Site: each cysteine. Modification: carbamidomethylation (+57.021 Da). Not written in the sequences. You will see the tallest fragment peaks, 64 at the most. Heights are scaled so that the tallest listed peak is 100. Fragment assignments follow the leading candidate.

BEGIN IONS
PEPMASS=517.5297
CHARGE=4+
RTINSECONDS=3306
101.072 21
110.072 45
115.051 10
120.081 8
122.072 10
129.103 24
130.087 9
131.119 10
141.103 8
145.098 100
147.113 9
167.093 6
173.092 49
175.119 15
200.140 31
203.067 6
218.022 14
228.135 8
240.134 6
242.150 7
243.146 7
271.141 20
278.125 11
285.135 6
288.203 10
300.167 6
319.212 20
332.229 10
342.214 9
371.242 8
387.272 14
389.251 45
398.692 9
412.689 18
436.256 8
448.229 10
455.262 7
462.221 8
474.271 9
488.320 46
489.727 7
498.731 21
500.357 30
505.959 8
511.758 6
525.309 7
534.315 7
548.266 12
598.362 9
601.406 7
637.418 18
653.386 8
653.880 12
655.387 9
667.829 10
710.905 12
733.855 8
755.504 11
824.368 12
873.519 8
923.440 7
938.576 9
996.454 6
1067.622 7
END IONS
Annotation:
  147.11 y1 +K
  389.25 y2 +K[+114.0429]
  488.32 y3 +V
  601.41 y4 +I
  873.52 y7 +GTN
  173.09 b2 +TA
  996.45 b9
  498.73 b9 2+
  548.27 b10 2+ +V
  733.86 b14 2+
  129.10 y1-H2O
  130.09 y1-NH3
  371.24 y2-H2O
  489.73 b9-H2O 2+
  667.83 b13-H2O 2+
  145.10 a2
  200.14 int NI-CO
  203.07 int SD
  228.14 int NI
  285.14 int HF
  342.21 int VK[+114.0429]
  110.07 imm H
  120.08 imm F
Proposed peptide: TASDLSHFHVVGTNIVK[+114.0429]K
Estimated confidence: 0.90
Mods: a diglycine remnant of ubiquitin on K17 | Theoretical neutral mass: 2066.0909 Da | Error: -0.6 ppm | Share of listed intensity explained: 52% | Bonds covered: 8 of 17 | Species: Homo sapiens | Observed mass: 2066.090 Da

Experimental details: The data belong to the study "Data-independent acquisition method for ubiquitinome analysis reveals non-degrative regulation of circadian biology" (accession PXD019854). Species of origin: Homo sapiens. Conditions of this sample: strain: U2OS; material: cells; treatment: MG132 (proteasome inhibitor); dose: 10 µM; time: 4 h; medium: DMEM with 10% fetal bovine serum; extract: diGly (K-ε-GG) antibody enrichment; fraction: pool P2. Digest: trypsin. Instrument: Q Exactive (fragmentation by HCD).